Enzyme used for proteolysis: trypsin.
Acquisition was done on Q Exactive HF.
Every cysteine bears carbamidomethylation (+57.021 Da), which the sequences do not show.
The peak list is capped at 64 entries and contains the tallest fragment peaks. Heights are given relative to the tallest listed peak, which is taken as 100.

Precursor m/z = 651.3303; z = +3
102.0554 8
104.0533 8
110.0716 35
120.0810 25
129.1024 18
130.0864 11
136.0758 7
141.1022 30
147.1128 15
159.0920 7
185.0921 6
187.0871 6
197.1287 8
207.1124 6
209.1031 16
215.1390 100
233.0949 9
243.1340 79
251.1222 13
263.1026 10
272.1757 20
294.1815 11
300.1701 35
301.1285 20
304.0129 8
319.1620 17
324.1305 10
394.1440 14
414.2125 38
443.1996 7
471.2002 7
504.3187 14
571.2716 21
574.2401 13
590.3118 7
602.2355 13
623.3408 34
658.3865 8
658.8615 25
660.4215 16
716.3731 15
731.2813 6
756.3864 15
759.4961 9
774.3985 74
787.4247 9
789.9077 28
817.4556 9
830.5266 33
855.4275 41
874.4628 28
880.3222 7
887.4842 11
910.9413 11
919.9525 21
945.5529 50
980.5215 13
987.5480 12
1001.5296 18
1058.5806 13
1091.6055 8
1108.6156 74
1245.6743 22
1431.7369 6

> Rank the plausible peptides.
IEMFDAHYDAVRPIFK
Posterior probability: 0.99

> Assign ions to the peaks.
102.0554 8 [immonium E]
104.0533 8 [immonium M]
110.0716 35 [immonium H]
120.0810 25 [immonium F]
129.1024 18 [y1-H2O]
130.0864 11 [y1-NH3]
136.0758 7 [immonium Y]
141.1022 30 [unassigned]
147.1128 15 [y1]
159.0920 7 [unassigned]
185.0921 6 [unassigned]
187.0871 6 [unassigned]
197.1287 8 [unassigned]
207.1124 6 [unassigned]
209.1031 16 [int. AH]
215.1390 100 [a2]
233.0949 9 [unassigned]
243.1340 79 [b2]
251.1222 13 [unassigned]
263.1026 10 [int. FD]
272.1757 20 [unassigned]
294.1815 11 [y2]
300.1701 35 [unassigned]
301.1285 20 [int. HY]
304.0129 8 [unassigned]
319.1620 17 [unassigned]
324.1305 10 [int. DAH]
394.1440 14 [int. MFD]
414.2125 38 [unassigned]
443.1996 7 [unassigned]
471.2002 7 [int. FDAH]
504.3187 14 [y4]
571.2716 21 [unassigned]
574.2401 13 [unassigned]
590.3118 7 [unassigned]
602.2355 13 [unassigned]
623.3408 34 [y10++]
658.3865 8 [unassigned]
658.8615 25 [y11++]
660.4215 16 [y5]
716.3731 15 [y12++]
731.2813 6 [unassigned]
756.3864 15 [unassigned]
759.4961 9 [unassigned]
774.3985 74 [unassigned]
787.4247 9 [unassigned]
789.9077 28 [y13++]
817.4556 9 [unassigned]
830.5266 33 [y7]
855.4275 41 [y14++]
874.4628 28 [unassigned]
880.3222 7 [unassigned]
887.4842 11 [unassigned]
910.9413 11 [y15-H2O++]
919.9525 21 [y15++]
945.5529 50 [y8]
980.5215 13 [unassigned]
987.5480 12 [unassigned]
1001.5296 18 [unassigned]
1058.5806 13 [unassigned]
1091.6055 8 [unassigned]
1108.6156 74 [y9]
1245.6743 22 [y10]
1431.7369 6 [y12]

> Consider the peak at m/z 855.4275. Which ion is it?
The m/z 855.4275 peak is y14++, meaning the last 14 residues (MFDAHYDAVRPIFK), charge 2+.

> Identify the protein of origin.
nitrite reductase (cytochrome; ammonia-forming) (HCBAA847_0635, A0AAI8MI23), residues 332 to 347 (shared; other genes: 1).

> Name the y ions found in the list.
y1, y2, y4, y5, y7, y8, y9, y10, y11, y12, y13, y14 and y15.